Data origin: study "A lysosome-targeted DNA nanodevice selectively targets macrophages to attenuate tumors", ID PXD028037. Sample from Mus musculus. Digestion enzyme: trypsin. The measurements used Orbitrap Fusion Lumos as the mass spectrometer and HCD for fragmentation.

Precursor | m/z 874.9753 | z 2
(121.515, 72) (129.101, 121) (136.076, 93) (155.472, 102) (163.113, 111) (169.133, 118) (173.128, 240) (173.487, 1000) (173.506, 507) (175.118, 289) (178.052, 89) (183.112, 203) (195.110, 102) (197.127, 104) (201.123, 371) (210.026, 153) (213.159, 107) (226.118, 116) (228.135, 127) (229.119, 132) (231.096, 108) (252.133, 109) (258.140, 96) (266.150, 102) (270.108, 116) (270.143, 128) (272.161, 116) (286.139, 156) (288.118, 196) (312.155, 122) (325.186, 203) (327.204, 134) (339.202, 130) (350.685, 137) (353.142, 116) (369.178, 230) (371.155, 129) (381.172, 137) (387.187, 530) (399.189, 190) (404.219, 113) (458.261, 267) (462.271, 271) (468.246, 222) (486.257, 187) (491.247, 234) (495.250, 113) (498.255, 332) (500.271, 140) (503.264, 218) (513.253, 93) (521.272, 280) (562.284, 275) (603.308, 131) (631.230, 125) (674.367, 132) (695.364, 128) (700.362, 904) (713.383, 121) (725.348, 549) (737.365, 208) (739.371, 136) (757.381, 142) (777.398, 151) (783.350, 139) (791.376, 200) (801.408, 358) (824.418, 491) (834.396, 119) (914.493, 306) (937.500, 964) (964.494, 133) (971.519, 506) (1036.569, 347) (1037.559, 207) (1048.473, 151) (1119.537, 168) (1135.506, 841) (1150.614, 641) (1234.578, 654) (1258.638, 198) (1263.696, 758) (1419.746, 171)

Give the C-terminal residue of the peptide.
K (lysine).

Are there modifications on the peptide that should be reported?
No, none.

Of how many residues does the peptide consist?
The peptide has 17 residues.

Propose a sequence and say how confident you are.
VTEGVLNVIVYASAADK, probability 99%

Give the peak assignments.
937.50 -> y9, 1263.70 -> y12, 1150.61 -> y11, 725.35 -> y7, 387.19 -> b4, 824.42 -> y8, 201.12 -> b2, 1036.57 -> y10, 562.28 -> y6, 458.26 -> a5, 173.13 -> a2, 491.25 -> y5, 369.18 -> b4-H2O, 468.25 -> b5-H2O, 183.11 -> b2-H2O, 288.12 -> TEG internal, 486.26 -> b5, 286.14 -> EGV internal, 327.20 -> VLN internal, 312.16 -> b3-H2O, 713.38 -> b7, 129.10 -> y1-H2O, 270.11 -> TEG-H2O internal, 404.22 -> y4, 136.08 -> imm Y

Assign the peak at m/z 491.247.
It is y5 at m/z 491.247: the last 5 residues (SAADK), charge 1+.